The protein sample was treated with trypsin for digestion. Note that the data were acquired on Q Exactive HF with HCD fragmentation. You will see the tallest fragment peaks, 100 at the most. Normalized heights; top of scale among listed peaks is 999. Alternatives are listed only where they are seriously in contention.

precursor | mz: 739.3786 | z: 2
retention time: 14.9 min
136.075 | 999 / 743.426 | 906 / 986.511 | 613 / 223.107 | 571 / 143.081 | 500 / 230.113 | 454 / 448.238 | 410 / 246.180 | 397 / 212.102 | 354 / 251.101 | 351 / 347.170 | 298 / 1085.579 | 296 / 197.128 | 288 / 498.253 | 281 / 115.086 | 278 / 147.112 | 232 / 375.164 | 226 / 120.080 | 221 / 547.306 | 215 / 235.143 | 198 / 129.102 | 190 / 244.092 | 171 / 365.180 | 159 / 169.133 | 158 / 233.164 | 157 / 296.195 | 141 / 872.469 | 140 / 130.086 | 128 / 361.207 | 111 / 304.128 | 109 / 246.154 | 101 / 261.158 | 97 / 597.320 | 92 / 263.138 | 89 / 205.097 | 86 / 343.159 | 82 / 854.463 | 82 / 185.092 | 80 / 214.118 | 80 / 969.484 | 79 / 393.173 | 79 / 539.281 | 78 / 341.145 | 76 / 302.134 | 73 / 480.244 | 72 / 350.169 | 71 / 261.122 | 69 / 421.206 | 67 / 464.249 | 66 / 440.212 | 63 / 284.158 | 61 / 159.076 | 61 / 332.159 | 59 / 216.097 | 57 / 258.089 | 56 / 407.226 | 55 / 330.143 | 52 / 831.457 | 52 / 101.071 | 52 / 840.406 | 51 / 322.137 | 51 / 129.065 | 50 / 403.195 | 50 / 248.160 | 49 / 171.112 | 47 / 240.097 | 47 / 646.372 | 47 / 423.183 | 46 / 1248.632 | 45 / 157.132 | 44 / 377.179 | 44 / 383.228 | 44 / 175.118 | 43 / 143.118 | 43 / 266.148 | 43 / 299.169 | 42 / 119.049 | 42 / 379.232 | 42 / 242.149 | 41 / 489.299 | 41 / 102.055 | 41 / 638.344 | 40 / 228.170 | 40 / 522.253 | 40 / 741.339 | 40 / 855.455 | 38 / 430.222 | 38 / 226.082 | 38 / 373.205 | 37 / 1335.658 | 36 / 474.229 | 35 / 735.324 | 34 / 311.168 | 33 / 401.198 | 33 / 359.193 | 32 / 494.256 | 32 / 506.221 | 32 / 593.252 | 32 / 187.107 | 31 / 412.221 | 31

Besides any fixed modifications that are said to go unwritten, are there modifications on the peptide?
No, there is none to report.

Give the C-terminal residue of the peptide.
Lysine, symbol K.

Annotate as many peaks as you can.
| m/z | ion |
|---|---|
| 136.075 | Imm-Y |
| 743.426 | y_7 |
| 986.511 | y_9 |
| 223.107 | internal SY-28 |
| 143.081 | b_2 |
| 230.113 | b_3 |
| 448.238 | y_4 |
| 246.180 | y_2 |
| 212.102 | b_3-18 |
| 251.101 | internal SY |
| 1085.579 | y_10 |
| 197.128 | internal PV |
| 498.253 | internal PVVSD |
| 115.086 | a_2 |
| 147.112 | y_1 |
| 375.164 | b_4-18 |
| 547.306 | y_5 |
| 235.143 | internal YV-28 |
| 129.102 | y_1-18 |
| 244.092 | internal NE |
| 365.180 | a_4 |
| 169.133 | internal PV-28 |
| 296.195 | internal PVV |
| 872.469 | y_8 |
| 130.086 | y_1-17 |
| 361.207 | y_3 |
| 304.128 | internal ASY-18 |
| 597.320 | internal PVVSDV |
| 263.138 | internal YV |
| 343.159 | internal VNE |
| 854.463 | y_8-18 |
| 214.118 | internal VN |
| 969.484 | y_9-17 |
| 393.173 | b_4 |
| 341.145 | internal NEP |
| 302.134 | internal VSD |
| 350.169 | internal SYV |
| 421.206 | internal ASYV |
| 440.212 | internal VNEP |
| 159.076 | internal AS |
| 332.159 | internal SYV-18 |
| 216.097 | internal NE-28 |
| 322.137 | internal ASY |
| 646.372 | y_6 |
| 1248.632 | y_11 |
| 377.179 | internal YVN |
| 383.228 | internal PVVS |
| 102.055 | Imm-E |
| 228.170 | y_2-18 |
| 226.082 | internal NE-18 |
| 474.229 | b_5-18 |
| 735.324 | b_7 |
| 401.198 | internal VVSD |
| 506.221 | internal YVNE |
| 187.107 | internal VS |

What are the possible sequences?
  AASYVNEPVVSDVK (confidence 0.99)

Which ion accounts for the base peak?
m/z 136.075, ion Imm-Y, the immonium ion of tyrosine.